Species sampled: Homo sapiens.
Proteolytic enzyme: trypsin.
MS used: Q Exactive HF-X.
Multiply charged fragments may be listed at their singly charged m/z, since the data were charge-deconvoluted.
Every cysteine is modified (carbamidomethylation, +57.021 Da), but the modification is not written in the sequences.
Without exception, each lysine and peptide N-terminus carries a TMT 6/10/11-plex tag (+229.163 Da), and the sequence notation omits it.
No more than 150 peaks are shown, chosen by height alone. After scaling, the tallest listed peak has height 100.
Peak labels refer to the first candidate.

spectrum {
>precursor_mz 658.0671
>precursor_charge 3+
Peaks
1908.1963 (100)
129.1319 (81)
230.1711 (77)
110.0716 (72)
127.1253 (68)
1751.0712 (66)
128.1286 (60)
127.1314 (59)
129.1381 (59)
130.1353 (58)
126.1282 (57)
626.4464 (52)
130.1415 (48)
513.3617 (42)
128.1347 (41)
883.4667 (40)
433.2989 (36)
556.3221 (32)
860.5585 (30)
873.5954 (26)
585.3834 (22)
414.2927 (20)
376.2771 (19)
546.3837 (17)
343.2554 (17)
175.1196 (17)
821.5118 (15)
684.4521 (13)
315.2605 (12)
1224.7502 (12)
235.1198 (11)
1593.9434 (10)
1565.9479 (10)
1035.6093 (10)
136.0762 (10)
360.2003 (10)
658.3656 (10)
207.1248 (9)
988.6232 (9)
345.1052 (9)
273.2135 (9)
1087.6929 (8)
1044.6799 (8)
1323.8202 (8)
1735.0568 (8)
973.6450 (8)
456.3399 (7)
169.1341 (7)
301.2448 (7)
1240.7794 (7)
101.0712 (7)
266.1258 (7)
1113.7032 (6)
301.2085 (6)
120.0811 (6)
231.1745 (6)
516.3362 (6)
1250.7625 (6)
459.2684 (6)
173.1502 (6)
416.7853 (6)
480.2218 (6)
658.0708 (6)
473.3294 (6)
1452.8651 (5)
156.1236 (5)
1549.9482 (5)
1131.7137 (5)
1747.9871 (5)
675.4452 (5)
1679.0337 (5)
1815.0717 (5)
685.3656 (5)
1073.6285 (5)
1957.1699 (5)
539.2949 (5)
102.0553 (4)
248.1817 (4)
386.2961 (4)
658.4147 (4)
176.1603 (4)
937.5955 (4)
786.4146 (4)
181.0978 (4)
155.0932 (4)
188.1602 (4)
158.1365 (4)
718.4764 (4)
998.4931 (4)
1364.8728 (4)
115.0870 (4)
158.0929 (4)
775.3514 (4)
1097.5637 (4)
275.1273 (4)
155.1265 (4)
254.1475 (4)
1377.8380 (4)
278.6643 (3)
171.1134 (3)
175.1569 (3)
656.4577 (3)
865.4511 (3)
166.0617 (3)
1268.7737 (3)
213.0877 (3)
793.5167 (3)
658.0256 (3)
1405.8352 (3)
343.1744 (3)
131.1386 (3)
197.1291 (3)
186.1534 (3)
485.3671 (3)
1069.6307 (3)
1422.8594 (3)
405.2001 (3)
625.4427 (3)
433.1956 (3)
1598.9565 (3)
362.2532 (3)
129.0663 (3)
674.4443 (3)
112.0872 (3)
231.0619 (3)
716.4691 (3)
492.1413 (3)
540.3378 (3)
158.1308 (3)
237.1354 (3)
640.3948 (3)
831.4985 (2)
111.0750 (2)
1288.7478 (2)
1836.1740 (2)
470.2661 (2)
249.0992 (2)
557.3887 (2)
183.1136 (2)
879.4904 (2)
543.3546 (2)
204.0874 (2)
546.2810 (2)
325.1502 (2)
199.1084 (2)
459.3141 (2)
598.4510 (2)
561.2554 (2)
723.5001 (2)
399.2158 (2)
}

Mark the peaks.
y1 (376.2771), y4 (937.5955), y7 (1288.7478), b1 (343.2554), b2 (456.3399), b3 (585.3834), b4 (684.4521), b5 (821.5118), b7 (1035.6093), y2-CH4SO (459.3141), y3-CH4SO (516.3362), y4-CH4SO (873.5954), y5-CH4SO (988.6232), y6-CH4SO (1087.6929), y7-CH4SO (1224.7502), y8-CH4SO (1323.8202), y9-CH4SO (1452.8651), y10-CH4SO (1565.9479), a1 (315.2605), a3 (557.3887), a4 (656.4577), a5 (793.5167), p^3+ (658.0708), imm(E) (102.0553), imm(H) (110.0716), tag ion (230.1711), reporter (126.1282), reporter (127.1253), reporter (127.1314), reporter (128.1286), reporter (128.1347), reporter (129.1319), reporter (129.1381), reporter (130.1353), reporter (130.1415), reporter (131.1386), imm(H) M+1 (111.0750), tag ion M+1 (231.1745)

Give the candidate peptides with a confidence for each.
* ILEVHVDKGM(+15.99)K - firm

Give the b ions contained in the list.
b1, b2, b3, b4, b5 and b7.

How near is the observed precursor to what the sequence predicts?
The calculated value is m/z 658.0671, and the resulting error is 0.0 ppm.

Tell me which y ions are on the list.
y1, y4 and y7.

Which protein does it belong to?
DnaJ homolog subfamily A member 2 (DNAJA2, O60884), residues 216 to 226.